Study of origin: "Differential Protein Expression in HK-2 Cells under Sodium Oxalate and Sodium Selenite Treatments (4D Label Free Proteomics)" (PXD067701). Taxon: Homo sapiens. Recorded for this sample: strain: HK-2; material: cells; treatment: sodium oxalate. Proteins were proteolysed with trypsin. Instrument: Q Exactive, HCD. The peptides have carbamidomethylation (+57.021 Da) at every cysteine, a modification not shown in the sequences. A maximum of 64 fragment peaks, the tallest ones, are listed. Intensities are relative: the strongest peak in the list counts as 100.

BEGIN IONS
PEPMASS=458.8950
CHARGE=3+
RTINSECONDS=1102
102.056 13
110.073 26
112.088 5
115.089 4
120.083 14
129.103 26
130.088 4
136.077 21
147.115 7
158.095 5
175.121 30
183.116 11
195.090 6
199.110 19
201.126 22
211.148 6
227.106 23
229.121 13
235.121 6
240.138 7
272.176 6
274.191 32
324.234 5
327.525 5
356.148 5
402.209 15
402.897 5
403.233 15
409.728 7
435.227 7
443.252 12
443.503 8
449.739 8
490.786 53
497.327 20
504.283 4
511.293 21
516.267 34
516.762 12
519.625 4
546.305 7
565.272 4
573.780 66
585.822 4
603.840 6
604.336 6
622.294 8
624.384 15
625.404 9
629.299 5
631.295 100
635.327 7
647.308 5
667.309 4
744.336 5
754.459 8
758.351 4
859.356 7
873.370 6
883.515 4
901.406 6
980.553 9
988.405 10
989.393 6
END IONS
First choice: LDDLDREDEVR
ID confidence: near certain, 99%
Modifications: none
Chemical formula: C55H91N17O24
Calculated monoisotopic mass: 1373.6423 Da
Error: +15.2 ppm
Bond coverage: 8 of 10
Source protein: Nuclear pore complex protein Nup107 (NUP107, P57740)
Residues: 335-345
Organism: Homo sapiens
Measured neutral mass: 1373.663 Da
Peptide ends: one end was not made by the enzyme
Labelled peaks: 102.06 is immonium E, 112.09 is immonium R-NH3, 158.10 is y1-NH3, 175.12 is y1, 201.13 is a2, 229.12 is b2, 274.19 is y2, 402.21 is y6^2+, 403.23 is y3, 516.27 is y8^2+, 565.27 is y9-NH3^2+, 573.78 is y9^2+, 622.29 is y10-H2O^2+, 629.30 is y5-H2O, 631.30 is y10^2+, 647.31 is y5, 901.41 is y7-NH3